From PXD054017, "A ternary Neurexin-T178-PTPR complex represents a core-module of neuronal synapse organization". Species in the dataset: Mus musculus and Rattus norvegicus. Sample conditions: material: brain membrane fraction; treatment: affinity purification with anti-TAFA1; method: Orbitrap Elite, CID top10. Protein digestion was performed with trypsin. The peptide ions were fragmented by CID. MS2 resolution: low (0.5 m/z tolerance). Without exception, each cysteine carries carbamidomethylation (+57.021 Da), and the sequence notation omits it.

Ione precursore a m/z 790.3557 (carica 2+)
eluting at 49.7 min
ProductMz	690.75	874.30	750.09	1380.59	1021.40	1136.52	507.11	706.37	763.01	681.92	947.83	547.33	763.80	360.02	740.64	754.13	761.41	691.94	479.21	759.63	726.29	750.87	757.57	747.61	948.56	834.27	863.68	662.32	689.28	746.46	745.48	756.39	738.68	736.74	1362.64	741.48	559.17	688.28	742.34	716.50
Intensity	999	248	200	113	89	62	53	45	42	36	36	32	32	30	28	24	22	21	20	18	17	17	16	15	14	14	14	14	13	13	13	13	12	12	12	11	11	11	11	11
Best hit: AQPFDFPDDSQNAK
Posterior probability: 99%
Other candidates: none in contention
Monoisotopic mass: 1578.6951 Da; Source protein: Gap junction alpha-1 protein (Gja1, P23242); Position in protein: 332-345; Protein's organism: Mus musculus; Neutral mass: 1578.697 Da; Termini: one end was not made by the enzyme; Order taken from the database: A1-Q2, P3-F4, P7-D8, S10-K14
Peak annotations:
| m/z | ion |
|---|---|
| 547.33 | y5 |
| 662.32 | y6 |
| 689.28 | b6-17 |
| 690.75 | y12^2 |
| 706.37 | b6 |
| 874.30 | y8 |
| 1021.40 | y9 |
| 1136.52 | y10 |
| 1380.59 | y12 |